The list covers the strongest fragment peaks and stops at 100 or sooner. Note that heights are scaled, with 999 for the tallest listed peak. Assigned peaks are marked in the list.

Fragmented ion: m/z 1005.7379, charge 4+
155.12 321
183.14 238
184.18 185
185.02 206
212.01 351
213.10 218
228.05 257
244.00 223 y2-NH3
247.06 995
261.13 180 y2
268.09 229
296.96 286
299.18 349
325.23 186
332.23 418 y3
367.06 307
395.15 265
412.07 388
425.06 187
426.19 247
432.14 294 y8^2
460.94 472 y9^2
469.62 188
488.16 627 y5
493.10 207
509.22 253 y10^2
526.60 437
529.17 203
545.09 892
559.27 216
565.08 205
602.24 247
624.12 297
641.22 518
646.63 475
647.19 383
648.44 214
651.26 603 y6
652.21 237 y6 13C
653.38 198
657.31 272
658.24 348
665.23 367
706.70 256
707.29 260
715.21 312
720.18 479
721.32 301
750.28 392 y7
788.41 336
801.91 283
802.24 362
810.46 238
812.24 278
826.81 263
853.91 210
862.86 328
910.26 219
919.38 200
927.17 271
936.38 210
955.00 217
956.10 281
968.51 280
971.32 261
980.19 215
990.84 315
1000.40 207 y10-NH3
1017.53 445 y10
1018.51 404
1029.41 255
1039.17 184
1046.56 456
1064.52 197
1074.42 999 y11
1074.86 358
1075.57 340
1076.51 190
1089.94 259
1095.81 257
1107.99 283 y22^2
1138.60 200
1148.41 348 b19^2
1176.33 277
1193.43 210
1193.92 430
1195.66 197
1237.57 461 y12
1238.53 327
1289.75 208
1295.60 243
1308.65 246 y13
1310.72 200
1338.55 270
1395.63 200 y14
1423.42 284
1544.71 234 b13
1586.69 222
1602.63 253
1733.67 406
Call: YM(+57.02)GSHIPESPLQFYVNYPNSGSVSAYGPGLVYGVANK (confidence 0.15); alternatively YMGSH(+57.02)IPESPLQFYVNYPNSGSVSAYGPGLVYGVANK (confidence 0.05); alternatively (+57.02)-YMGSHIPESPLQFYVNYPNSGSVSAYGPGLVYGVANK (confidence 0.05); alternatively YMGSHIPE(+57.02)SPLQFYVNYPNSGSVSAYGPGLVYGVANK (confidence 0.05)
Observed mass: 4018.922 Da

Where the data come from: Digestion was done with trypsin. How were the ions fragmented? By HCD. The fragment scans are low resolution (about ±0.5 m/z).